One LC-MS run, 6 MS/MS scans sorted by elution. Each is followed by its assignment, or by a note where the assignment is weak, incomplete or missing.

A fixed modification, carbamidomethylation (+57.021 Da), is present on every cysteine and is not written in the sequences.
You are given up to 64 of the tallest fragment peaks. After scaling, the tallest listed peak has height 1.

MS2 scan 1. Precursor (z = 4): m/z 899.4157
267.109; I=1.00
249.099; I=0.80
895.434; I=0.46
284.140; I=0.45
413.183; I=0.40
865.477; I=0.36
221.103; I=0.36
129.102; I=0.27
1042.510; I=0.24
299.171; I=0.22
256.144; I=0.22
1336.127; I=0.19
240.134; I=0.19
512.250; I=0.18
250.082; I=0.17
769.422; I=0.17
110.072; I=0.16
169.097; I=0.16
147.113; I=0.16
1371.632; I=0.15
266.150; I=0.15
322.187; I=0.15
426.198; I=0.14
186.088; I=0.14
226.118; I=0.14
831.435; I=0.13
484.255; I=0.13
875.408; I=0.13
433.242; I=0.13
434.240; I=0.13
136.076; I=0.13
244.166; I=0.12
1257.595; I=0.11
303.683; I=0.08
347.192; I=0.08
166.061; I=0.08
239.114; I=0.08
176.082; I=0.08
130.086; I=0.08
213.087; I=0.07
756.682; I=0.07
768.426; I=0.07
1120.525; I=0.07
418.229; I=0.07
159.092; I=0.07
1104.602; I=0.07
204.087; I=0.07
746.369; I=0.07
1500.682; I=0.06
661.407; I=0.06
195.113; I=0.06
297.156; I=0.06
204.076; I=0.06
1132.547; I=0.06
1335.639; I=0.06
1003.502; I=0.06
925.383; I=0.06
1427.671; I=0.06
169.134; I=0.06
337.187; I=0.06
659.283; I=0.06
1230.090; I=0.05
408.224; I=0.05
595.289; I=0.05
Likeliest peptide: EHPWEVM[Oxidation]PDLYFYRDPEEIEKEEQAAAEK
Confidence: 90%
Peak labels: 110.072 is Imm-H, 129.102 is y(1)-H2O, 130.086 is y(1)-NH3, 136.076 is Imm-Y, 147.113 is y(1), 159.092 is Imm-W, 239.114 is a(2), 249.099 is b(2)-H2O, 267.109 is b(2), 347.192 is y(3), 413.183 is int(PWE), 418.229 is y(4), 512.250 is int(PWEV), 659.283 is int(PWEVM[Oxidation]), 746.369 is y(7), 875.408 is y(8), 925.383 is b(7), 1003.502 is y(9), 1132.547 is y(10), 1335.639 is y(22)++

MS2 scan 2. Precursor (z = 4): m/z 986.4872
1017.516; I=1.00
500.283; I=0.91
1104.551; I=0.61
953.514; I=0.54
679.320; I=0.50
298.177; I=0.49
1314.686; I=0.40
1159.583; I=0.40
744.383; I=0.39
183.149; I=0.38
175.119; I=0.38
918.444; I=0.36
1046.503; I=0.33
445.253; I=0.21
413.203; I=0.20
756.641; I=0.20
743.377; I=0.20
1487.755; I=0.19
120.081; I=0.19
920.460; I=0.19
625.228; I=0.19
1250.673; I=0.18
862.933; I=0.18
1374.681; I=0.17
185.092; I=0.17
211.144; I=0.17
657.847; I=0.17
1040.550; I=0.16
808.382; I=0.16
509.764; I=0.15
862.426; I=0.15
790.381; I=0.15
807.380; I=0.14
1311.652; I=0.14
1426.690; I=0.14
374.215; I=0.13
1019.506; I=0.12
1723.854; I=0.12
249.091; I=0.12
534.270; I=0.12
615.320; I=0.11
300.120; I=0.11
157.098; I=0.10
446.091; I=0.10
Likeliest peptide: QTIAHQQQQLTNLQMAAVTM[Oxidation]GFGDPLSPLQSM[Oxidation]AAQR
Confidence: 45%
Next best: QTIAHQQQQLTNLQM[Oxidation]AAVTMGFGDPLSPLQSM[Oxidation]AAQR, 45%
The site of the modification is ambiguous.
Peak labels (top candidate): 120.081 is Imm-F, 157.098 is int(SP-CO), 175.119 is y(1), 183.149 is int(PL-CO), 185.092 is int(SP), 211.144 is int(PL), 249.091 is int(TM[Oxidation]), 298.177 is int(PLS), 374.215 is y(3), 413.203 is int(DPLS), 445.253 is y(4), 534.270 is b(5)-NH3, 615.320 is y(6)-CH4SO, 657.847 is y(12)++, 679.320 is y(6), 743.377 is y(7)-CH4SO, 744.383 is b(13)-NH3++, 790.381 is b(7)-NH3, 807.380 is y(7), 918.444 is b(8)-NH3, 920.460 is y(8), 953.514 is y(9)-CH4SO, 1017.516 is y(9), 1040.550 is y(10)-CH4SO, 1046.503 is b(9)-NH3, 1104.551 is y(10), 1159.583 is b(10)-NH3, 1314.686 is y(12), 1374.681 is b(12)-NH3, 1487.755 is b(13)-NH3

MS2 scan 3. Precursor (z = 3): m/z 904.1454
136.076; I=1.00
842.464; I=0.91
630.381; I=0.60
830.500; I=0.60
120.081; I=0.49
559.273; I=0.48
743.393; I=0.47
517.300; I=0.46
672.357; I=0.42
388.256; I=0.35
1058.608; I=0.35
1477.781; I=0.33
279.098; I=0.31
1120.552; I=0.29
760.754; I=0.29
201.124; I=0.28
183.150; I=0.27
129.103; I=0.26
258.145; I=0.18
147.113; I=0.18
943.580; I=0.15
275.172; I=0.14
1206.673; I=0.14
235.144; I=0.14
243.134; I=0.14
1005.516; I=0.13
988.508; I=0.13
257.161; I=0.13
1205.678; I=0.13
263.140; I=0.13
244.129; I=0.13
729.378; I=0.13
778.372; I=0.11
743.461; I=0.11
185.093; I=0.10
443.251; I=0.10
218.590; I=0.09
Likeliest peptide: SEDKVIAVYDLGGGTFDISILEIQK
Confidence: 99%
Peak labels: 120.081 is Imm-F, 129.103 is y(1)-H2O, 136.076 is Imm-Y, 147.113 is y(1), 201.124 is int(IS), 235.144 is int(VY-CO), 243.134 is int(LE), 244.129 is int(DK), 257.161 is y(2)-H2O, 258.145 is y(2)-NH3, 263.140 is int(VY), 275.172 is y(2), 279.098 is int(YD), 388.256 is y(3), 443.251 is int(SILE), 517.300 is y(4), 559.273 is b(5), 630.381 is y(5), 672.357 is b(6), 743.393 is b(7), 743.461 is y(6), 830.500 is y(7), 842.464 is b(8), 943.580 is y(8), 988.508 is b(9)-NH3, 1005.516 is b(9), 1058.608 is y(9), 1120.552 is b(10), 1205.678 is y(10), 1206.673 is y(10) M+1, 1477.781 is y(14)

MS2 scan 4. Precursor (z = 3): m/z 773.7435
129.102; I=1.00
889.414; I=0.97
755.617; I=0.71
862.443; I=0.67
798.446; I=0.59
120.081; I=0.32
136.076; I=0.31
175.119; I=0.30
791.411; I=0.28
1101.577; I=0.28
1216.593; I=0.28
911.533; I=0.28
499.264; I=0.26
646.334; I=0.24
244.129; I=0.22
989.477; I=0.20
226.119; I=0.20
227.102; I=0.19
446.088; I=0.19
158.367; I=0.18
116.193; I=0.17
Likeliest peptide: RNLDFQDVLDKLADM[Oxidation]GIAIR
Confidence: 90%
Peak labels: 120.081 is Imm-F, 175.119 is y(1), 244.129 is int(DK), 499.264 is b(4), 646.334 is b(5), 791.411 is y(7), 798.446 is y(8)-CH4SO, 862.443 is y(8), 889.414 is b(7), 911.533 is y(9)-CH4SO, 1101.577 is b(9), 1216.593 is b(10)

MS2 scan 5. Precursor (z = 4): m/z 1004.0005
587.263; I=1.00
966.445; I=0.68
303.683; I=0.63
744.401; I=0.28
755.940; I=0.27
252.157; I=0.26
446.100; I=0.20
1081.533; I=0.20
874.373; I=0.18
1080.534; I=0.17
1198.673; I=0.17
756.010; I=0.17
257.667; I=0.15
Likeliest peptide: M[Oxidation]RGPEPGPQPTM[Oxidation]EGDVLDTLEALGYKGPLLEEQALTK
Confidence: 60%
Next best: anything else, 40%
Peak labels: 587.263 is b(5), 966.445 is b(9), 1198.673 is y(11)

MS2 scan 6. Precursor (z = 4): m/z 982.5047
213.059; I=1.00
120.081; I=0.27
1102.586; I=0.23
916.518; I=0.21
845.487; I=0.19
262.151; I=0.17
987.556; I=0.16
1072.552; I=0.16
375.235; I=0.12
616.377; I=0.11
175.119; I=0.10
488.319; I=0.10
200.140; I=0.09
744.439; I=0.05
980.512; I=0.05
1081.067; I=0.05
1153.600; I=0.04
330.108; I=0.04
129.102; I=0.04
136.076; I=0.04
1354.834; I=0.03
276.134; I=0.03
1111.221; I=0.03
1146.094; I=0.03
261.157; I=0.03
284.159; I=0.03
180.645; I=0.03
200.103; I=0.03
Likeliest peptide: QVAGTMKLELAQYREVAAFAQFGSDLDAATQQLLSR
Confidence: 90%
Peak labels: 120.081 is Imm-F, 136.076 is Imm-Y, 175.119 is y(1), 200.103 is int(AQ), 200.140 is a(2), 262.151 is y(2), 276.134 is int(QF), 375.235 is y(3), 488.319 is y(4), 616.377 is y(5), 744.439 is y(6), 845.487 is y(7), 916.518 is y(8), 980.512 is b(18)++, 987.556 is y(9), 1081.067 is b(20)-NH3++, 1102.586 is y(10), 1153.600 is b(21)++

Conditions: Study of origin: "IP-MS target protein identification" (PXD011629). Antibody cross-linked to CNBr-activated Sepharose 4B, pull-down from membrane or nuclear extracts; target band excised from Coomassie-stained SDS-PAGE, in-gel digested; LC-MS/MS on Q Exactive or LTQ Orbitrap Velos. Recorded for this sample: material: SDS-PAGE gel band of immunoprecipitate; treatment: immunoprecipitation with monoclonal antibody; extract: antibody pull-down, in-gel digest. Proteolysis was carried out with trypsin. Fragmentation was carried out by HCD.